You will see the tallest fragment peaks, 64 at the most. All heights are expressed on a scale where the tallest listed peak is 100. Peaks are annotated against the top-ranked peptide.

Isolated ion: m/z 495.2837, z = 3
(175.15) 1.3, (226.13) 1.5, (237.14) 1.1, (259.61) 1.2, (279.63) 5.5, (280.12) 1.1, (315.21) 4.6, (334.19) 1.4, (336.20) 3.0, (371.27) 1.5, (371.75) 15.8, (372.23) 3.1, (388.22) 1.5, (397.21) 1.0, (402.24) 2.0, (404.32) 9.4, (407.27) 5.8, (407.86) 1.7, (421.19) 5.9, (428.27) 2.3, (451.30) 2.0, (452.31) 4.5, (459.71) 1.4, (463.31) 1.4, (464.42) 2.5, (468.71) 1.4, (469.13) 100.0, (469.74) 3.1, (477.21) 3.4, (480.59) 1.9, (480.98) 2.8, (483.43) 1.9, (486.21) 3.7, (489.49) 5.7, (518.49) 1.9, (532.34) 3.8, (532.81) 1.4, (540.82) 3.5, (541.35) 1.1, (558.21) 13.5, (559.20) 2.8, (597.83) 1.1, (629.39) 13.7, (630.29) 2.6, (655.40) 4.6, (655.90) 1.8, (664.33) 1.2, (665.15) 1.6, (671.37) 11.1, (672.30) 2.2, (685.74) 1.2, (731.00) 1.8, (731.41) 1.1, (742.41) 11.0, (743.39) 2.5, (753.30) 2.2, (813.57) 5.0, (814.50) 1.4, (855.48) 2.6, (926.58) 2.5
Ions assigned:
- y4 2+, 279.63
- y5 2+, 336.20
- y6 2+, 371.75
- b1, 404.32
- b5 2+, 407.27
- y3, 421.19
- y7 2+, 428.27
- y9 2+, 540.82
- y4, 558.21
- y4 isotope, 559.20
- b3, 629.39
- b3 isotope, 630.29
- b9 2+, 655.40
- y5, 671.37
- y5 isotope, 672.30
- y6 or b4, 742.41
- b5, 813.57
- b5 isotope, 814.50
- y7, 855.48
- b6, 926.58
Peptide call: (+304.21)-VPQLAIHMDR
Confidence: 0.99
Modifications: a TMTpro tag on the N-terminus; Error: -0.6 ppm; Matched intensity: 41%; Bonds covered: 7 of 9; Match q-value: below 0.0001; From protein: Probable M18 family aminopeptidase 2 (apeB, A0ABY3WHE1); Location: 157-166; Protein's organism: Streptomyces formicae; Observed mass: 1482.829 Da

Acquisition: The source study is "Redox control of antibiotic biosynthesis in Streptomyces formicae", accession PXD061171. Source species: Streptomyces formicae. Recorded for this sample: material: whole-cell biomass; medium: SFM agar; time: 5 days growth. The digest was prepared with trypsin. The measurements used Orbitrap Eclipse as the mass spectrometer and CID for fragmentation. Low-resolution MS/MS; allow 0.5 m/z on fragment masses.